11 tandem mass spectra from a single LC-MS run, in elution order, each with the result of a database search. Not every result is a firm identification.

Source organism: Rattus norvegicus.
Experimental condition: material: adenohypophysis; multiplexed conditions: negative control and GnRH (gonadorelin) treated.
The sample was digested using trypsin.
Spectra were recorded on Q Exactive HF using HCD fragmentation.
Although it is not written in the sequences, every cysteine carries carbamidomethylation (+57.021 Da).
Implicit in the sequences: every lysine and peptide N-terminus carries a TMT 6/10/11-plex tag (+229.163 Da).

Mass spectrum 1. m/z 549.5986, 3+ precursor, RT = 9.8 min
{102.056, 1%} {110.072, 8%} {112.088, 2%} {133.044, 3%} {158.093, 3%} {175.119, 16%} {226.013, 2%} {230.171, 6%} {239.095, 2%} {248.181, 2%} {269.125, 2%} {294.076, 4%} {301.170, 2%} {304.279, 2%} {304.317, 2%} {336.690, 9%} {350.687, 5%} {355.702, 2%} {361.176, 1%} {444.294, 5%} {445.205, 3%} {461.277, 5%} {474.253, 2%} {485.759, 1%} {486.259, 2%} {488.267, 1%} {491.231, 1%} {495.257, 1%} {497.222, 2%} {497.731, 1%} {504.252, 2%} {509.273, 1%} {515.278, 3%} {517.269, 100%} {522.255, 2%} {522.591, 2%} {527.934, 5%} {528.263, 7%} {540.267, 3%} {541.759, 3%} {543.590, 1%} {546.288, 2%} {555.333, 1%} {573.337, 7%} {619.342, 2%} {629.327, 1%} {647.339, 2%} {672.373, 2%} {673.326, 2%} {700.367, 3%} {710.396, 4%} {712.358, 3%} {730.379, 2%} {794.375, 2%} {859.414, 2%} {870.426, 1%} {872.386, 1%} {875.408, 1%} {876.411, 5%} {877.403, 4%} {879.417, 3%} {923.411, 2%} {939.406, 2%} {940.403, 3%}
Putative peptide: NGNM[+15.9949]NCHEGIVR at M+1 [99%]
Intensity explained: 25%
Bonds covered: 6 of 11
Ions assigned: y1 = 175.119, imm(H) = 110.072, y5 = 573.337, whole tag = 230.171, prec-64^3 = 527.934, y4 = 444.294, y6 = 710.396, imm(C(cam)) = 133.044, b3 = 515.278, b5-64 = 712.358, y1-17 = 158.093, imm(R-17) = 112.088, y6^2 = 355.702, prec-17^3 = 543.590, b6-64 = 872.386, y7 = 870.426, imm(E) = 102.056

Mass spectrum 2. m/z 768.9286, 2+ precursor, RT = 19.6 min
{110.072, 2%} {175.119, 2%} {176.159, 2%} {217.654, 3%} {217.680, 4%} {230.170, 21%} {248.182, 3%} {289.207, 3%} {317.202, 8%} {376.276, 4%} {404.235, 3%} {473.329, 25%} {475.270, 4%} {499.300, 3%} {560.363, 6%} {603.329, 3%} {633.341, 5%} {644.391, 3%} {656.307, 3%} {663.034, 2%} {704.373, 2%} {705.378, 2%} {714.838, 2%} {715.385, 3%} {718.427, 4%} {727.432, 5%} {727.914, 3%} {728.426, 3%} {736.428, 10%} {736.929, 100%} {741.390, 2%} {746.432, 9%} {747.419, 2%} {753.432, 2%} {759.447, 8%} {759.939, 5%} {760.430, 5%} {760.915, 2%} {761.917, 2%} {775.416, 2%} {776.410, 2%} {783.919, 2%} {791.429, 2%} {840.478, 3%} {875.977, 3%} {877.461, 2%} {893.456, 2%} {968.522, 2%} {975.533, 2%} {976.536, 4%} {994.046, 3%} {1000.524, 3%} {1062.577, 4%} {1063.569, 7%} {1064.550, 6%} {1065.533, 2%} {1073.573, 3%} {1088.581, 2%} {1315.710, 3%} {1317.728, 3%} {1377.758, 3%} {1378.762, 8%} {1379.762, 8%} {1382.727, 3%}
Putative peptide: SSASAIM[+15.9949]GNPK [99%]
Error: +2.8 ppm
Intensity explained: 56%
Bonds covered: 8 of 10
Ions assigned: prec-64^2 = 736.929, y2 = 473.329, whole tag = 230.170, b6 = 746.432, b1 = 317.202, b5 = 633.341, y5-64 = 727.432, b3 = 475.270, a6 = 718.427, y8 = 1062.577, y1 = 376.276, y4 = 644.391, a1 = 289.207, b9-64 = 1000.524, b2 = 404.235, y5 = 791.429, b7 = 893.456

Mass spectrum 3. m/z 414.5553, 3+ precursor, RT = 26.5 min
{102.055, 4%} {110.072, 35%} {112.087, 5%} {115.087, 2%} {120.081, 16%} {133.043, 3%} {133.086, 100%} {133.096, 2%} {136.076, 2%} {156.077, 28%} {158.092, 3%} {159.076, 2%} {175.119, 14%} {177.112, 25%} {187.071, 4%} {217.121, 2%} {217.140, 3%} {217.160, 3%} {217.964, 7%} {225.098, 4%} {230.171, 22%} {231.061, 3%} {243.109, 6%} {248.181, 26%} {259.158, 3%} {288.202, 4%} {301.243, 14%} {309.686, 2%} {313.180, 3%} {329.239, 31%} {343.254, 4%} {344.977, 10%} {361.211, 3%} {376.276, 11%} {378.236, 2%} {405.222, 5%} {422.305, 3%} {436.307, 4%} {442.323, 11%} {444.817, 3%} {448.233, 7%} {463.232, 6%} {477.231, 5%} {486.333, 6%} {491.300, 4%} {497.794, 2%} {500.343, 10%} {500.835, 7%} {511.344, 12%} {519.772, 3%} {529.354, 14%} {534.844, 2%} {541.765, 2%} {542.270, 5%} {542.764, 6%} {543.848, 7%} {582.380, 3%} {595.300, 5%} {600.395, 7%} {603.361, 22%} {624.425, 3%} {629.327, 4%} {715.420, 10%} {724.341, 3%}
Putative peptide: MREFCIR at M+1 [90%]
Intensity explained: 17%
Bonds covered: 6 of 6
Ions assigned: whole tag = 230.171, imm(F) = 120.081, y1 = 175.119, y3 = 448.233, y4 = 595.300, b5^2 = 477.231, imm(R-17) = 112.087, imm(E) = 102.055, b3-17 = 629.327, y2 = 288.202, b1 = 361.211, y5 = 724.341, y1-17 = 158.092, b2^2 = 259.158, imm(C(cam)) = 133.043

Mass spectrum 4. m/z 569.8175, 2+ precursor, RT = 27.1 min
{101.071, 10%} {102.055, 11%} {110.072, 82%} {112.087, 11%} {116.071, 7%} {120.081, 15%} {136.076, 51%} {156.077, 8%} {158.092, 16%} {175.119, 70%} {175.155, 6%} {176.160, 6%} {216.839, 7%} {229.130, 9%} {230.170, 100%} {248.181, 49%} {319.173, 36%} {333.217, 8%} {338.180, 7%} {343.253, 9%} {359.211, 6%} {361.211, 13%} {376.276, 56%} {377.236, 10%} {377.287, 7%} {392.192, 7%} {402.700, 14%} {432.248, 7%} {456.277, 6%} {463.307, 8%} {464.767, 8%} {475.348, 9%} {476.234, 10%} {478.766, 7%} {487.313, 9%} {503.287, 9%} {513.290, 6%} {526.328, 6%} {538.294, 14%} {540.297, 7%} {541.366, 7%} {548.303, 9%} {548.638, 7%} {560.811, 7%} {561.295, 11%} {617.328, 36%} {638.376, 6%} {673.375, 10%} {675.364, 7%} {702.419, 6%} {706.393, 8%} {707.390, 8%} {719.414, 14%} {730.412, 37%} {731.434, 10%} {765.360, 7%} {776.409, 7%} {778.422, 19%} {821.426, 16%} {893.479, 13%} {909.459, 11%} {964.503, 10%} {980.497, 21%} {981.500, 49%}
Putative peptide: MAANLYAR [99%]
Error: +3.2 ppm
Intensity explained: 40%
Bonds covered: 7 of 7
Ions assigned: whole tag = 230.170, y1 = 175.119, imm(Y) = 136.076, b5 = 730.412, b4 = 617.328, y7 = 778.422, y1-17 = 158.092, b6 = 893.479, b1 = 361.211, imm(R-17) = 112.087, b3 = 503.287, y2-17 = 229.130, y6 = 707.390, a1 = 333.217, y3-17 = 392.192, b2 = 432.248, prec-18^2 = 560.811, a5 = 702.419

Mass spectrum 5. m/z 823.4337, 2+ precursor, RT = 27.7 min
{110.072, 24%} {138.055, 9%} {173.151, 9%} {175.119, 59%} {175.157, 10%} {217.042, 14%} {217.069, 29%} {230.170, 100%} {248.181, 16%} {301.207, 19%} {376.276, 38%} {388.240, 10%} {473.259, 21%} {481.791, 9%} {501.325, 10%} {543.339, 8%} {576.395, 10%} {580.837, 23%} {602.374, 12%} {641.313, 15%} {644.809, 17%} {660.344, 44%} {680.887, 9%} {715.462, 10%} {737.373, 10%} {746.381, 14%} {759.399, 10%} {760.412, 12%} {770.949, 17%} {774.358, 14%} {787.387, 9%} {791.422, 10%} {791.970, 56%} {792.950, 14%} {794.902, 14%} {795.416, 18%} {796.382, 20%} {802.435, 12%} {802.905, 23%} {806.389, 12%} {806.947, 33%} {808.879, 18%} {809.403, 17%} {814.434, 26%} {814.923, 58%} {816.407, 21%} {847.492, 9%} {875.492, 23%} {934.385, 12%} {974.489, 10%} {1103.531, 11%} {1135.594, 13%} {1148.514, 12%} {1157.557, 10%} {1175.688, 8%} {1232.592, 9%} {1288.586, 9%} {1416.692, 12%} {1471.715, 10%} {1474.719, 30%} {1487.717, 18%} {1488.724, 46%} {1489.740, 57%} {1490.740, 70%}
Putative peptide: AIEENNNFSK with a sodium ion in place of a proton (+21.982 Da) (unlocalised) [30%] or other [70%]
Ions assigned: whole tag = 230.170, prec-17^2 = 814.923, y1 = 376.276, prec-18^2 = 814.434, b1 = 301.207, y7 = 1103.531, b3 = 543.339

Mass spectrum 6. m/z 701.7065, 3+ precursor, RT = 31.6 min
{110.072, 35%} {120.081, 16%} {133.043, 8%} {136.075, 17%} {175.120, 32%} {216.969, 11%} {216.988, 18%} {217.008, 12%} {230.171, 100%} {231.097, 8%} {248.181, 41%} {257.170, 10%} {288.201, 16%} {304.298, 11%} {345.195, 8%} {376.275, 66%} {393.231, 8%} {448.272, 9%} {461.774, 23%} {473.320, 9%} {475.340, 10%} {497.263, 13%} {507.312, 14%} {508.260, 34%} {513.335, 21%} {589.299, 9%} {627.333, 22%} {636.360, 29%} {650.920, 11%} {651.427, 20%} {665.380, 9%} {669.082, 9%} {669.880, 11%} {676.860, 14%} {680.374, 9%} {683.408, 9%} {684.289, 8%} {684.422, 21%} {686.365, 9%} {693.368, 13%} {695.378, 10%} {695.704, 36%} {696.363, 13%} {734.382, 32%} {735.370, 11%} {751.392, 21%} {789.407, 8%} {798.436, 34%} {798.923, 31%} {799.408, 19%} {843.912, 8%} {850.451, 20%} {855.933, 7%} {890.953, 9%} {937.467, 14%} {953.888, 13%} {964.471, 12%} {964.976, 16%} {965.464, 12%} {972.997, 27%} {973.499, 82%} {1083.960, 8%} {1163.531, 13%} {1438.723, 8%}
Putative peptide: YDGKW[+15.9949]EVDEMK [75%] or other [25%]
Ions assigned: whole tag = 230.171, y1 = 376.275, prec-18^3 = 695.704, y9^2 = 798.436, b2 = 508.260, b8^2 = 734.382, y3 = 636.360, b4^2 = 461.774, b6^2 = 627.333, y4 = 751.392, y5 = 850.451, imm(Y) = 136.075, y2 = 507.312, b7^2 = 676.860, b1 = 393.231, y10^2 = 855.933

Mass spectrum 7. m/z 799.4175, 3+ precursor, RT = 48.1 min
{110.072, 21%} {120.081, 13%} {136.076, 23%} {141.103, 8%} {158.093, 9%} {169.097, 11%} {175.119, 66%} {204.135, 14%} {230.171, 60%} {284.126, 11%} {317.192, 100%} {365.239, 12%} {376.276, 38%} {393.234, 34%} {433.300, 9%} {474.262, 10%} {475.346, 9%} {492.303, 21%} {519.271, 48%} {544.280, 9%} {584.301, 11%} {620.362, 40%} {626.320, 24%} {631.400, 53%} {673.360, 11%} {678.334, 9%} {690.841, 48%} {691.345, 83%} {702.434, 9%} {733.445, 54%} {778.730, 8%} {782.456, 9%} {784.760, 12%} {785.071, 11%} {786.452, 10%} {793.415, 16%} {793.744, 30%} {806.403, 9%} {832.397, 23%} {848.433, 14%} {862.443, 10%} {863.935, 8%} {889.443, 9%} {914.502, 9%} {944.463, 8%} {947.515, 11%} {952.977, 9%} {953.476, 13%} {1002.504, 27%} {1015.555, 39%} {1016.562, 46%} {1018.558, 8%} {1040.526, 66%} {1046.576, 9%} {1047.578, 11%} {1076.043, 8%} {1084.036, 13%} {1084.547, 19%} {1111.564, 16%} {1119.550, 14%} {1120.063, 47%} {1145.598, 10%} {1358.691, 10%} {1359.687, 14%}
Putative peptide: no reliable match

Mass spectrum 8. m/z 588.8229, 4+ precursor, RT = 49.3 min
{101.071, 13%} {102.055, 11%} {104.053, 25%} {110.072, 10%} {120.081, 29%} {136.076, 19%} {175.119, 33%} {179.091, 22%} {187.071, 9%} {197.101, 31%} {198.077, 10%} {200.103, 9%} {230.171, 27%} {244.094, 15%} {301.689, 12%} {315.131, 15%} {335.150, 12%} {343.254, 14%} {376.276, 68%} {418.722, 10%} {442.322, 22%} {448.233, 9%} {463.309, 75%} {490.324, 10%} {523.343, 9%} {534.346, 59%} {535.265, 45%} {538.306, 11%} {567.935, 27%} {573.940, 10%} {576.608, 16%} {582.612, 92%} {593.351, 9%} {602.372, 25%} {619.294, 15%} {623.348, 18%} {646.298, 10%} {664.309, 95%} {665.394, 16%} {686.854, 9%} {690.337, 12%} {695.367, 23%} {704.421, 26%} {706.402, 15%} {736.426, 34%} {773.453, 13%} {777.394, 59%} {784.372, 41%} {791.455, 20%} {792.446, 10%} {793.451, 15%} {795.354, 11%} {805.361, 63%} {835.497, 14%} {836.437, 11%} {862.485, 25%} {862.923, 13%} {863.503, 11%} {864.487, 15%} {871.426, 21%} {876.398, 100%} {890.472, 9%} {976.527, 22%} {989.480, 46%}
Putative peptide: IVFDSANVDQAVAGAMASK [99%]
Error: +2.7 ppm
Intensity explained: 34%
Bonds covered: 13 of 18
Ions assigned: y2 = 463.309, y1 = 376.276, y3 = 534.346, y5 = 736.426, imm(F) = 120.081, whole tag = 230.171, b4 = 704.421, b6 = 862.485, imm(M) = 104.053, b7 = 976.527, b2 = 442.322, b5 = 791.455, y4 = 665.394, y6 = 793.451, y7 = 864.487, int. DQA = 315.131, b1 = 343.254, b5-18 = 773.453, imm(Q) = 101.071, int. AGA = 200.103

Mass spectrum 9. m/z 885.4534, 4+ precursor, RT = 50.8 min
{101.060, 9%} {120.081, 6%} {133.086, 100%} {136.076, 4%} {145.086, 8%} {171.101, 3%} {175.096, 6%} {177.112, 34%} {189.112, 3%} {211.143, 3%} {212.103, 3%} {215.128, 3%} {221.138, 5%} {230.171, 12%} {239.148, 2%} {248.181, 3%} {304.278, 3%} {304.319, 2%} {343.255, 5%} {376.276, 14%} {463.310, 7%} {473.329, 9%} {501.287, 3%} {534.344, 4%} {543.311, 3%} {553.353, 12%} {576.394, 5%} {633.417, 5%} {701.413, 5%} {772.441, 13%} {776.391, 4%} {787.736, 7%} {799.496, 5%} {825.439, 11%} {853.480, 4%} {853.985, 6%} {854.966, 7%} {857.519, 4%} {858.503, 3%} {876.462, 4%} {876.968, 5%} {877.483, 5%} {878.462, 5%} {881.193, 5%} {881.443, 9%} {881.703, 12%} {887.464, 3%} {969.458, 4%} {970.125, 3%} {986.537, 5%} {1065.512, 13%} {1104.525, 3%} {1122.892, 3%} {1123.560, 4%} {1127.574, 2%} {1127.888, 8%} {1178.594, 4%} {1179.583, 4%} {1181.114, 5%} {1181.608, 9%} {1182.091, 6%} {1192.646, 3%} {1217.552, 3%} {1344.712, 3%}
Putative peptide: LMSSNSTDLPLNIECFMNDKDVSAK with a sodium ion in place of a proton (+21.982 Da); the site is not settled [40%] or other [60%]
Ions assigned: y1 = 376.276, b8 = 1065.512, whole tag = 230.171, y6^2 = 553.353, y17^3 = 825.439, prec-17^4 iso1 = 881.443, y16^2 iso1 = 1181.608, y16^3 = 787.736, imm(F) = 120.081, y4 = 633.417, y16^2 = 1181.114, prec-17^4 = 881.193, b1 = 343.255, y15-18^2 = 1123.560, b9 = 1178.594, y3 = 534.344, b3-18 = 543.311

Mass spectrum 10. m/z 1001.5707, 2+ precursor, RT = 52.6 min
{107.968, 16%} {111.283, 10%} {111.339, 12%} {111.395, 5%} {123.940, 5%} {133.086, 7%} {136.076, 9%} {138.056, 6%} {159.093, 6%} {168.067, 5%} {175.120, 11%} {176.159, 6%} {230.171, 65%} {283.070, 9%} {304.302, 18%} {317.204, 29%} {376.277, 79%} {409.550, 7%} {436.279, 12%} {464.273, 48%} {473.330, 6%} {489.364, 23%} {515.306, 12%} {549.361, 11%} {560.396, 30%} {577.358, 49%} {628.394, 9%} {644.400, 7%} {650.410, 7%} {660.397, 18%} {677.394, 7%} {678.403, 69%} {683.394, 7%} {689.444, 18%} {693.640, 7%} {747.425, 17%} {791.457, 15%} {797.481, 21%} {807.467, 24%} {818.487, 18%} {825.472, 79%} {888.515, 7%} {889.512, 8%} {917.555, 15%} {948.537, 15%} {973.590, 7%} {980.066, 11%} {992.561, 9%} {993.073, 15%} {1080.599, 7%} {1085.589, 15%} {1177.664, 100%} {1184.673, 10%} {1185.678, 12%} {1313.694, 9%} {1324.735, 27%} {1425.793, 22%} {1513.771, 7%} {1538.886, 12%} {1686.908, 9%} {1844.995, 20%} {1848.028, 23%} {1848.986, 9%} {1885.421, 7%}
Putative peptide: SFLTFPYVEEAIK [99%]
Error: +2.0 ppm
Intensity explained: 73%
Bonds covered: 12 of 12
Ions assigned: y8 = 1177.664, y1 = 376.277, b5 = 825.472, b4 = 678.403, whole tag = 230.171, b3 = 577.358, b2 = 464.273, y3 = 560.396, b1 = 317.204, y9 = 1324.735, b5-18 = 807.467, y2 = 489.364, y10 = 1425.793, a5 = 797.481, y4 = 689.444, y5 = 818.487, b4-18 = 660.397, prec-17^2 = 993.073, y6 = 917.555, b7 = 1085.589, b8 iso1 = 1185.678, a2 = 436.279, y11 = 1538.886, a3 = 549.361, b8 = 1184.673, imm(Y) = 136.076, b9 = 1313.694, prec-18^2 = 992.561, a4 = 650.410, b11 = 1513.771, y7 = 1080.599

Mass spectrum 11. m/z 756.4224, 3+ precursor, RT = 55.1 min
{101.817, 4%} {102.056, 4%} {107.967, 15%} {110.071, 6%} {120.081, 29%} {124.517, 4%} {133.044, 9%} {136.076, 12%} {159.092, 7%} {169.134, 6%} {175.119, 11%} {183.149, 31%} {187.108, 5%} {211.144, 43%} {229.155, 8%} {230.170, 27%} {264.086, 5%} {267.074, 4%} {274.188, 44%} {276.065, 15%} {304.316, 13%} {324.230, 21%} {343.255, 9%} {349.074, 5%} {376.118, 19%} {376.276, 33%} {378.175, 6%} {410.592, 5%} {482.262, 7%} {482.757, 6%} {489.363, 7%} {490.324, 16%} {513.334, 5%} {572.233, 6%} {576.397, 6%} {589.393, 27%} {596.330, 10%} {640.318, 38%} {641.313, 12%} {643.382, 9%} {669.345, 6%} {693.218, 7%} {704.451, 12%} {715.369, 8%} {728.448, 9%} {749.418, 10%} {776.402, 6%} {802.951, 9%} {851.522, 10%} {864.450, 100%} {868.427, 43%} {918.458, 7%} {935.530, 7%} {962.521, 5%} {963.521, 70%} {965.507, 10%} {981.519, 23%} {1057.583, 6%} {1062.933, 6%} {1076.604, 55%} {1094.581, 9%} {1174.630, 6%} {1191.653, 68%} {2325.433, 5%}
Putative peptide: LFVCDVLPLIIN[+0.9840]NHDVR [95%]
Error: +4.7 ppm
Intensity explained: 69%
Bonds covered: 13 of 16
Ions assigned: b5 = 864.450, b6 = 963.521, y10 = 1191.653, b7 = 1076.604, y2 = 274.188, y7 = 868.427, int. LP = 211.144, y5 = 640.318, int. LP-28 = 183.149, imm(F) = 120.081, whole tag = 230.170, b3 = 589.393, y8 = 981.519, int. LPL = 324.230, b2 = 490.324, int. CD = 276.065, y1 = 175.119, y10^2 = 596.330, b4 = 749.418, b1 = 343.255, imm(C(cam)) = 133.044, a6 = 935.530, y10-17 = 1174.630, imm(H) = 110.071, y6^2 = 378.175